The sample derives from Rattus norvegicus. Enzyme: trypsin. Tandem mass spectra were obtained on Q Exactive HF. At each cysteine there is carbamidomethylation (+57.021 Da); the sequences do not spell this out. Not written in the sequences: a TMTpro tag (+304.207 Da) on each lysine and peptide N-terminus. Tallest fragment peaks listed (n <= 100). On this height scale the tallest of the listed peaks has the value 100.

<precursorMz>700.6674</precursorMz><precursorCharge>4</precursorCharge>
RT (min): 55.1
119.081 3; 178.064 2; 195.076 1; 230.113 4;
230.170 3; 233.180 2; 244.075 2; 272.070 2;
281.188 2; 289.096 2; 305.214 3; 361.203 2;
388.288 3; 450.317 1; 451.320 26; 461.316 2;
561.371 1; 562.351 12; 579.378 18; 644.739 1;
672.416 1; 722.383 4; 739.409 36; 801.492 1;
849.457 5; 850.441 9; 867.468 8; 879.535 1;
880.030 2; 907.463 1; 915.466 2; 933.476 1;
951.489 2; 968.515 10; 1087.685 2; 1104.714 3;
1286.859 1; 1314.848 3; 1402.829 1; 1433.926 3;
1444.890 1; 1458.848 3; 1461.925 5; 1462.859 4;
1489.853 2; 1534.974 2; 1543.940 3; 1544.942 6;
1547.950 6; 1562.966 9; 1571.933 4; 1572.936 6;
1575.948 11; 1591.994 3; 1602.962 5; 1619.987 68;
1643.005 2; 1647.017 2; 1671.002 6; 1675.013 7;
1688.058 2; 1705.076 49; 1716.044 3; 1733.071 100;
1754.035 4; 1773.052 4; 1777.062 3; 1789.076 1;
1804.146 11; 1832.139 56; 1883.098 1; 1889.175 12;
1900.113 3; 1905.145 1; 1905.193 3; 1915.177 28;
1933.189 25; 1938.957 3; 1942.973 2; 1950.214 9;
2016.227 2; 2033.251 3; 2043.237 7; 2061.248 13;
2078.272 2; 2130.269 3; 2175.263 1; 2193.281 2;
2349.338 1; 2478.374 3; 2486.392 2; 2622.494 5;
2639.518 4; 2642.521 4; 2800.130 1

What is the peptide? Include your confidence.
RPNKPLFTGLVTQCQK
Estimated probability: 99%
Could also be: none close

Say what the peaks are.
230.113: internal-TQ, 289.096: internal-QC, 305.214: intact tag, 451.320: y1, 461.316: b1, 561.371: y2-H2O, 562.351: y2-NH3, 579.378: y2, 672.416: b3, 722.383: y3-NH3, 739.409: y3, 801.492: b9-H2O++, 849.457: y4-H2O, 850.441: y4-NH3, 867.468: y4, 951.489: y5-NH3, 968.515: y5, 1087.685: b4-NH3, 1104.714: b4, 1286.859: a6, 1314.848: b6, 1433.926: a7, 1444.890: b7-NH3, 1461.925: b7, 1534.974: a8, 1544.942: b8-H2O, 1562.966: b8, 1591.994: a9, 1602.962: b9-NH3, 1619.987: b9, 1705.076: a10, 1716.044: b10-NH3, 1733.071: b10, 1804.146: a11, 1832.139: b11, 1905.193: a12, 1915.177: b12-H2O, 1933.189: b12, 2033.251: a13, 2043.237: b13-H2O, 2061.248: b13, 2349.338: b15

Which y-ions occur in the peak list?
y1, y2, y3, y4 and y5.

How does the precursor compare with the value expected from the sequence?
m/z (calc) = 700.6675; error = -0.2 ppm.

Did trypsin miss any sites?
There are none.